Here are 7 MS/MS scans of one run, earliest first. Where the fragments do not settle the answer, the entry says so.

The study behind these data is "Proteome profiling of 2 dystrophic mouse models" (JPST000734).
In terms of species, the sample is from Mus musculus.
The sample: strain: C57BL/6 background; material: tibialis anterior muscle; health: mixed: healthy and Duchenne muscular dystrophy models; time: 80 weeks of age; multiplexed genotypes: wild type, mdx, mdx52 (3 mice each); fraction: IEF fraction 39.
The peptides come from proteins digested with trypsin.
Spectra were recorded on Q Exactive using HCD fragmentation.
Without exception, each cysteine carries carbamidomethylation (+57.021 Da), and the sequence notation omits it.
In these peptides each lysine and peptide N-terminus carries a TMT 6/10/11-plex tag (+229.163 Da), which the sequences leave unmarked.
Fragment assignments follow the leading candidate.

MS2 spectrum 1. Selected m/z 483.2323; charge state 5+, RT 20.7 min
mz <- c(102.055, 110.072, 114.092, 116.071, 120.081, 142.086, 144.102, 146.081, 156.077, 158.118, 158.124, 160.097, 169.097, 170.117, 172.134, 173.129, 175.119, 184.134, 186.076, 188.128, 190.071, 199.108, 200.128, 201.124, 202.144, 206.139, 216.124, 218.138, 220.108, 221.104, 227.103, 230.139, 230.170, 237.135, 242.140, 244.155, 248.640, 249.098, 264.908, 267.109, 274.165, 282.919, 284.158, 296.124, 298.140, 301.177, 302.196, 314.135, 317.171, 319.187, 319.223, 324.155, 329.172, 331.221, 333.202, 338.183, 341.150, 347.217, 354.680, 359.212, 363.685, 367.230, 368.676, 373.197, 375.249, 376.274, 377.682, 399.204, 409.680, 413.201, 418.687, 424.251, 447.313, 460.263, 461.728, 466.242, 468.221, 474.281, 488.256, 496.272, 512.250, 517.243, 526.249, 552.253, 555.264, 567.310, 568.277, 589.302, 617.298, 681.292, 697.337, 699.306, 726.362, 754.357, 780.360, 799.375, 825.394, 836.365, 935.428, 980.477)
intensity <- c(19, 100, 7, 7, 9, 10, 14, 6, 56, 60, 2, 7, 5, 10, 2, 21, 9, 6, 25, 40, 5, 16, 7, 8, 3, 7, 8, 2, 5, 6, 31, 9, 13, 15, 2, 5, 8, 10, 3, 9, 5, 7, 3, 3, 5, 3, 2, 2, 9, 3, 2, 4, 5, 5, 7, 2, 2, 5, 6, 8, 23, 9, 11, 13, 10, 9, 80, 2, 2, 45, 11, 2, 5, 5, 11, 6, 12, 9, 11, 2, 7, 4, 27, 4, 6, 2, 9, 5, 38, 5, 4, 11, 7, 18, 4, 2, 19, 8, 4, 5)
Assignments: 156.077 -> y1, 699.306 -> y5, 836.365 -> y6, 418.687 -> y6^2, 935.428 -> y7, 468.221 -> y7^2, 568.277 -> y9^2, 359.212 -> b1, 488.256 -> b2, 617.298 -> b3, 754.357 -> b4, 377.682 -> b4^2, 825.394 -> b5, 413.201 -> b5^2, 461.728 -> b6^2, 526.249 -> b7^2, 267.109 -> y2-18, 681.292 -> y5-18, 341.150 -> y5-18^2, 409.680 -> y6-18^2, 368.676 -> b4-18^2, 517.243 -> b7-18^2, 331.221 -> a1, 460.263 -> a2, 589.302 -> a3, 726.362 -> a4, 169.097 -> int(AP), 173.129 -> int(SI-28), 199.108 -> int(PE-28), 201.124 -> int(SI), 227.103 -> int(PE), 237.135 -> int(VH), 296.124 -> int(PES-18), 298.140 -> int(APE), 314.135 -> int(PES), 324.155 -> int(PEP), 552.253 -> int(HREE), 102.055 -> E immonium, 110.072 -> H immonium, 230.170 -> intact tag
Top candidate: EEEHAPEPESIVHREEEH
Probability correct: 99%

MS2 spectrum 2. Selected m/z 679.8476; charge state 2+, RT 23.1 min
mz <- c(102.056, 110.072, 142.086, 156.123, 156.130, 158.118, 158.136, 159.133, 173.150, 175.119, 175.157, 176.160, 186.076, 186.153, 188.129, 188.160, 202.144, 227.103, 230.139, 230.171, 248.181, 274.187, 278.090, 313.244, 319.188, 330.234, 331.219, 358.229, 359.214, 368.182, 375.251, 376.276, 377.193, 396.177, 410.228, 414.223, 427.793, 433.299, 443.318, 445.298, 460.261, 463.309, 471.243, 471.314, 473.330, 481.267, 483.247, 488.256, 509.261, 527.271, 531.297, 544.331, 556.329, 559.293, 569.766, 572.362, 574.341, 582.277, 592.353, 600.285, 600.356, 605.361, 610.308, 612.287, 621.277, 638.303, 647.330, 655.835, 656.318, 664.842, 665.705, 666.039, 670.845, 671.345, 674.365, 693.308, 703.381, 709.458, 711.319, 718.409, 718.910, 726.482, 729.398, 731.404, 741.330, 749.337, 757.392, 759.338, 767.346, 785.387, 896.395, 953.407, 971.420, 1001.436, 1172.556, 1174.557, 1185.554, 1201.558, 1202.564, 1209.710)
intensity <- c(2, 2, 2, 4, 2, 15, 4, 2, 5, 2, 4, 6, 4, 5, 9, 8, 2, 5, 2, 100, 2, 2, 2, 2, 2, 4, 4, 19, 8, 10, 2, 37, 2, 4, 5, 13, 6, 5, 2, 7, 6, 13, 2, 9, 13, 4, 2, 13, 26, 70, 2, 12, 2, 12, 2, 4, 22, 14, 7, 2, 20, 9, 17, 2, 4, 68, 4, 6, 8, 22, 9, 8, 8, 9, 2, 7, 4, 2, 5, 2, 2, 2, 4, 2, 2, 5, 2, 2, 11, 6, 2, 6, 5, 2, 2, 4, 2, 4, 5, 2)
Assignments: 376.276 -> y1, 463.309 -> y2, 592.353 -> y3, 759.338 -> y4, 358.229 -> b1, 471.314 -> b2, 600.356 -> b3, 767.346 -> b4, 896.395 -> b5, 445.298 -> y2-18, 574.341 -> y3-18, 741.330 -> y4-18, 749.337 -> b4-18, 330.234 -> a1, 443.318 -> a2, 572.362 -> a3, 670.845 -> precursor-18^2, 102.056 -> E immonium, 230.171 -> intact tag, 671.345 -> precursor-18^2 13C
Top candidate: QLEEESK and a calcium ion in place of two protons (+37.947 Da), position not fixed by the fragments
Probability correct: 90%

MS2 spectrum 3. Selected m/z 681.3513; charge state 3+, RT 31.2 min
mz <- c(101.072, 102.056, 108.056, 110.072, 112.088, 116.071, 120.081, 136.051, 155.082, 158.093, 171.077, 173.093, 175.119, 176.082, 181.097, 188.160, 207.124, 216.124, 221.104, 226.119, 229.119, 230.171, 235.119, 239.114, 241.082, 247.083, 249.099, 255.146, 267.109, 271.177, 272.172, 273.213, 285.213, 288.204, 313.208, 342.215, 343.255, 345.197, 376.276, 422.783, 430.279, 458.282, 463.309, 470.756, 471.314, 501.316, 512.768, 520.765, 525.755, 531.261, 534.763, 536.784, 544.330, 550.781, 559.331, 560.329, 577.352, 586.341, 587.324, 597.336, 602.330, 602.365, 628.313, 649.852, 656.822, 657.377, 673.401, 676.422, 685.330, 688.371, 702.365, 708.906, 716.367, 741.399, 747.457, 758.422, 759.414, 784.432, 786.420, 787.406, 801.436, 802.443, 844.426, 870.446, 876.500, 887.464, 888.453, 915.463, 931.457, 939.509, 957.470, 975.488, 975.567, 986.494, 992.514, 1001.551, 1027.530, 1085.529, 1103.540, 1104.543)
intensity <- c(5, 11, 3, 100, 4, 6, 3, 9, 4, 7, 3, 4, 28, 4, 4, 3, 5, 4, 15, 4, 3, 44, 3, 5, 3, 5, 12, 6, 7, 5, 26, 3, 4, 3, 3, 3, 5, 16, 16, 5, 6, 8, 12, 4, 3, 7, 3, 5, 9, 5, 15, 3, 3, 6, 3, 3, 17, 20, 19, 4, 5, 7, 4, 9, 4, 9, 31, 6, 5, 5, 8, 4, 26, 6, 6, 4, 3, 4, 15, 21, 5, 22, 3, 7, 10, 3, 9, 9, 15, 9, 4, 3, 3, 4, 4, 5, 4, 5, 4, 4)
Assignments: 175.119 -> y1, 288.204 -> y2, 430.279 -> y4, 501.316 -> y5, 602.365 -> y6, 673.401 -> y7, 802.443 -> y8, 939.509 -> y9, 345.197 -> b1, 458.282 -> b2, 587.324 -> b3, 716.367 -> b4, 787.406 -> b5, 888.453 -> b6, 975.488 -> b7, 1103.540 -> b8, 685.330 -> b10^2, 158.093 -> y1-17, 271.177 -> y2-17, 342.215 -> y3-17, 784.432 -> y8-18, 870.446 -> b6-18, 957.470 -> b7-18, 1085.529 -> b8-18, 559.331 -> a3, 688.371 -> a4, 759.414 -> a5, 155.082 -> int(AT-18), 173.093 -> int(AT), 239.114 -> int(HE-28), 249.099 -> int(HE-18), 267.109 -> int(HE), 101.072 -> Q immonium, 102.056 -> E immonium, 110.072 -> H immonium, 112.088 -> R-17 immonium, 230.171 -> intact tag, 1104.543 -> b8 13C
Top candidate: DLEEATSQHEATAAALR
Probability correct: 75%
Next best: something else 25%

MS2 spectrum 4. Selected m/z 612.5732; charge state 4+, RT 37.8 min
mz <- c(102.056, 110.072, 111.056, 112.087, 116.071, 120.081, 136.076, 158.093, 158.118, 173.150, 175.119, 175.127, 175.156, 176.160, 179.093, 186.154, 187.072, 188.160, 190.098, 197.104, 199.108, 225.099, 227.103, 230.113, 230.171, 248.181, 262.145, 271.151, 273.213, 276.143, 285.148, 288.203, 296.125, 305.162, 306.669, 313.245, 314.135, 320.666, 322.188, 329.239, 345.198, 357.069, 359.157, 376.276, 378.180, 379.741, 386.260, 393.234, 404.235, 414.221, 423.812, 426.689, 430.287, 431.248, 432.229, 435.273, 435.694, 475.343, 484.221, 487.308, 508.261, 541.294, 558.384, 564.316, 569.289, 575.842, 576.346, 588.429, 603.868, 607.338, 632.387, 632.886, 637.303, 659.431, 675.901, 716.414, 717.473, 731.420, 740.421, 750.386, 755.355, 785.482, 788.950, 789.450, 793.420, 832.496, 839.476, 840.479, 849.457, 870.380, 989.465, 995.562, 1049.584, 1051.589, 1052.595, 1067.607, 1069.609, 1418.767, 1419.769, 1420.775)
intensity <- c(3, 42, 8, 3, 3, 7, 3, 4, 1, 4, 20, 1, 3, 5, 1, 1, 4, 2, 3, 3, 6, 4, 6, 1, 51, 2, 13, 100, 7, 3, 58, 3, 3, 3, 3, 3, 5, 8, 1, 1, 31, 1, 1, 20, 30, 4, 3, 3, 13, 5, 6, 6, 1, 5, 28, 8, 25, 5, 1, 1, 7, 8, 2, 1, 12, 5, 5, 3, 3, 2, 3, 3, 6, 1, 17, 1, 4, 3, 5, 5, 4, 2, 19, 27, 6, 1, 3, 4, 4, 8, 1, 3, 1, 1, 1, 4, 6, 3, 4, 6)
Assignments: 175.119 -> y1, 322.188 -> y2, 435.273 -> y3, 564.316 -> y4, 793.420 -> y6, 575.842 -> y7^2, 632.387 -> y8^2, 675.901 -> y9^2, 740.421 -> y10^2, 788.950 -> y11^2, 345.198 -> b1, 432.229 -> b2, 569.289 -> b3, 285.148 -> b3^2, 320.666 -> b4^2, 755.355 -> b5, 378.180 -> b5^2, 870.380 -> b6, 435.694 -> b6^2, 484.221 -> b7^2, 158.093 -> y1-17, 305.162 -> y2-17, 731.420 -> y10-18^2, 414.221 -> b2-18, 276.143 -> b3-18^2, 426.689 -> b6-18^2, 404.235 -> a2, 541.294 -> a3, 187.072 -> int(AD), 197.104 -> int(SH-28), 199.108 -> int(PE-28), 225.099 -> int(SH), 227.103 -> int(PE), 230.113 -> int(TQ), 296.125 -> int(PES-18), 314.135 -> int(PES), 359.157 -> int(TQE), 558.384 -> int(SIK), 659.431 -> int(SIKT), 716.414 -> int(KTQE), 102.056 -> E immonium, 110.072 -> H immonium, 112.087 -> R-17 immonium, 120.081 -> F immonium, 230.171 -> intact tag, 576.346 -> y7^2 13C, 632.886 -> y8^2 13C, 789.450 -> y11^2 13C
Top candidate: DSHADDPESIKTQELFR as its M+1 isotope
Probability correct: 99%

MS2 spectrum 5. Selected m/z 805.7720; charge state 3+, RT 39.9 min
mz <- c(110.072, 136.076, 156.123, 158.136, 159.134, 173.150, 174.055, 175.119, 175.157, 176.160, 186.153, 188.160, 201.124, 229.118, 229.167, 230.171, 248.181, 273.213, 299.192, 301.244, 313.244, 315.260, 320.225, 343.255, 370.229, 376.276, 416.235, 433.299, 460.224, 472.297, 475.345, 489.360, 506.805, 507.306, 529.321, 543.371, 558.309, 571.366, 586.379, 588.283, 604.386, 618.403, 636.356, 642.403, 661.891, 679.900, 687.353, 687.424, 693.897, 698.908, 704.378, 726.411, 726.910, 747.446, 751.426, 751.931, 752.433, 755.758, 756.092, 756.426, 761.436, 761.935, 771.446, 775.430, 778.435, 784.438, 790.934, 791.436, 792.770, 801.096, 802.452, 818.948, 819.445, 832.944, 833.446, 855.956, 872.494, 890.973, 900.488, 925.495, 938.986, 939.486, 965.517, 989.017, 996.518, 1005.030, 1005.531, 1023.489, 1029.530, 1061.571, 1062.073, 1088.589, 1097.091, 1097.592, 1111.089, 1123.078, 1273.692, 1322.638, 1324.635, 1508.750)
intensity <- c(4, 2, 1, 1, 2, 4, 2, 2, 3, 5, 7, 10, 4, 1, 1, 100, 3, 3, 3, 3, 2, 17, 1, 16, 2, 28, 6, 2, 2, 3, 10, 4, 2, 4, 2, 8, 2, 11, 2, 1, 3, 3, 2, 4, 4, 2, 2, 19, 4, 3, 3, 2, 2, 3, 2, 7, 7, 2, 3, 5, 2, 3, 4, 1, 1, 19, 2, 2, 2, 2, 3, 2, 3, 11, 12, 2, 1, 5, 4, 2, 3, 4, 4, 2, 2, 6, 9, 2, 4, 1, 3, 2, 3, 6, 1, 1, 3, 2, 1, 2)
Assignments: -
Top candidate: not identified

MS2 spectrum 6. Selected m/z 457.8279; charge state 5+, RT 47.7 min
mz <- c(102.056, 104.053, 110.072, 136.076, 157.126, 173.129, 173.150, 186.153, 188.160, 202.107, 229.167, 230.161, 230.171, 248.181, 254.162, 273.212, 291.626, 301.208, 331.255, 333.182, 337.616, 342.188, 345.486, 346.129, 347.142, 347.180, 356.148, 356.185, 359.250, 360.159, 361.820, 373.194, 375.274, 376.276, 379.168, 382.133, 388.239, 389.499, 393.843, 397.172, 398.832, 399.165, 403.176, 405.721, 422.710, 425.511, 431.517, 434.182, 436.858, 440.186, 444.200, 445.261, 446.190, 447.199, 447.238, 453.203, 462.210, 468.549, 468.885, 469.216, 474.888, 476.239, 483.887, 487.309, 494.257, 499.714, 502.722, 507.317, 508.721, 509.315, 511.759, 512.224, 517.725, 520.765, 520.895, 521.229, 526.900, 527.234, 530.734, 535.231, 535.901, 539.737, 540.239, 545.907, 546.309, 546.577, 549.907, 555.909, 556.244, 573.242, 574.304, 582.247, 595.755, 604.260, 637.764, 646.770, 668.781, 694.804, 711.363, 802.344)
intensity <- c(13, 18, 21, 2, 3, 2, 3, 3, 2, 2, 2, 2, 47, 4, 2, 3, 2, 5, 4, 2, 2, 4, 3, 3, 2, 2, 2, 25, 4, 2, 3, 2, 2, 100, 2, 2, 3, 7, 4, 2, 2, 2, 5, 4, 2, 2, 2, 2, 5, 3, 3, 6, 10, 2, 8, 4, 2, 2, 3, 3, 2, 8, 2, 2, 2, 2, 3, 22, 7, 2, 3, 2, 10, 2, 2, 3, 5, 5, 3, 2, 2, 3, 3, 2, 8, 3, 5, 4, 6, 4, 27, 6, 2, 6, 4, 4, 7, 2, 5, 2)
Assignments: 376.276 -> y1, 507.317 -> y2, 254.162 -> y2^2, 301.208 -> b1, 388.239 -> b2, 445.261 -> b3, 574.304 -> b4, 711.363 -> b5, 356.185 -> b5^2, 405.721 -> b6^2, 539.737 -> b8^2, 604.260 -> b9^2, 668.781 -> b10^2, 359.250 -> y1-17, 347.180 -> b5-18^2, 447.238 -> b7-18^2, 530.734 -> b8-18^2, 273.212 -> a1, 546.309 -> a4, 102.056 -> E immonium, 104.053 -> M immonium, 110.072 -> H immonium, 230.171 -> intact tag, 540.239 -> b8^2 13C
Top candidate: ASGEHVTEEEIESLMK with a calcium ion in place of two protons (+37.947 Da); the site is not settled
Probability correct: 90%

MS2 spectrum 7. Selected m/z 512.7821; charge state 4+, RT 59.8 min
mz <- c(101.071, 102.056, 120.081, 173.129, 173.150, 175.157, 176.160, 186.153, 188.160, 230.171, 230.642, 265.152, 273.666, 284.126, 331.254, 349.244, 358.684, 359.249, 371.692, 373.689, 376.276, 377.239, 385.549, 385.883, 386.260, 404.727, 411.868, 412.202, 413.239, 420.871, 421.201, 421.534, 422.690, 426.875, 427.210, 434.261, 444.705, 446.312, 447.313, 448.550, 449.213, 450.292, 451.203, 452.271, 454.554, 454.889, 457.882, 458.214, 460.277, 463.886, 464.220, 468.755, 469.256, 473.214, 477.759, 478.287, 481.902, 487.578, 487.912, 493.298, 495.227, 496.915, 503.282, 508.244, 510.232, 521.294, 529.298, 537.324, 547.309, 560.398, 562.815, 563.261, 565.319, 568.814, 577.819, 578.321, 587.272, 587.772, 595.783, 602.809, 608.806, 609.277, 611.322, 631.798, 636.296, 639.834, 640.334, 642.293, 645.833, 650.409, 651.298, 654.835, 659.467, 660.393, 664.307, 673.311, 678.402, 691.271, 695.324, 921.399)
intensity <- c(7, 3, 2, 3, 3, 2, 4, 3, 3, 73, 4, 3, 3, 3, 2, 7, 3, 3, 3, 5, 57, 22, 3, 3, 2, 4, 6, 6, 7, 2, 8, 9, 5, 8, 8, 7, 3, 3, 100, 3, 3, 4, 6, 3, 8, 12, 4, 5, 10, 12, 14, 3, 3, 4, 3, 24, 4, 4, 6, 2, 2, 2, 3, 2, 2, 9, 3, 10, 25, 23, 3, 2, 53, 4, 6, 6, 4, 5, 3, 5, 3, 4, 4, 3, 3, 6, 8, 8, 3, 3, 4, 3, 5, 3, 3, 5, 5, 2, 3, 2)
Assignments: 376.276 -> y1, 447.313 -> y2, 560.398 -> y3, 659.467 -> y4, 477.759 -> y6^2, 577.819 -> y8^2, 377.239 -> b1, 478.287 -> b2, 565.319 -> b3, 678.402 -> b4, 359.249 -> y1-17, 468.755 -> y6-18^2, 568.814 -> y8-18^2, 460.277 -> b2-18, 547.309 -> b3-18, 660.393 -> b4-18, 349.244 -> a1, 450.292 -> a2, 537.324 -> a3, 650.409 -> a4, 101.071 -> Q immonium, 120.081 -> F immonium, 230.171 -> intact tag, 469.256 -> y6-18^2 13C, 578.321 -> y8^2 13C
Top candidate: FTSITDSLEQVLAK, carrying a calcium ion in place of two protons (+37.947 Da) at an undetermined site
Probability correct: 90%